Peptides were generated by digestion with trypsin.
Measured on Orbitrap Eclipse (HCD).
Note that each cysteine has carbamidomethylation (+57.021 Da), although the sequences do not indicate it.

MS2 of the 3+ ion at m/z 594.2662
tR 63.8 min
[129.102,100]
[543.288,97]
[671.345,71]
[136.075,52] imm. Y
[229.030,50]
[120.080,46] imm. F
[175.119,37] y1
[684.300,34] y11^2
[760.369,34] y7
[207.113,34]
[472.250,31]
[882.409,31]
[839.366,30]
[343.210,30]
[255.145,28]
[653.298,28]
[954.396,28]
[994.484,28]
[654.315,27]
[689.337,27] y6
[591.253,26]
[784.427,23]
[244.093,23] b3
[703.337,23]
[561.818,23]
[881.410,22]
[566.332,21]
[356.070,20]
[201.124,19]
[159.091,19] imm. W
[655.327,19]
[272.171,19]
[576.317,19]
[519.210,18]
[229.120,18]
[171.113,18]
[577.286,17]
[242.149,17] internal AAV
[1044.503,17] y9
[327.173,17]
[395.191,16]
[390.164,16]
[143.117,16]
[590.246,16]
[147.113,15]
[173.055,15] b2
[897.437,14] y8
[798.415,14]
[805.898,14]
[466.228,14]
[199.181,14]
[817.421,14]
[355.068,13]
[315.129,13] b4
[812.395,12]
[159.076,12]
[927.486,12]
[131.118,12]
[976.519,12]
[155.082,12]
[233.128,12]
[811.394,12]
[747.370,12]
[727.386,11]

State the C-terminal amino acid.
Arginine (R).

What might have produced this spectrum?
GDAAVYCFHAAAGEWR
ID confidence: confident
Other contenders: n/a
Probably mixed in: YKPYEEALLQAEAPR (3+, m/z 593.31): 272.171 (y2), 343.210 (y3), 472.250 (y4), 543.288 (y5), 671.345 (y6), 784.427 (y7), 994.484 (b8)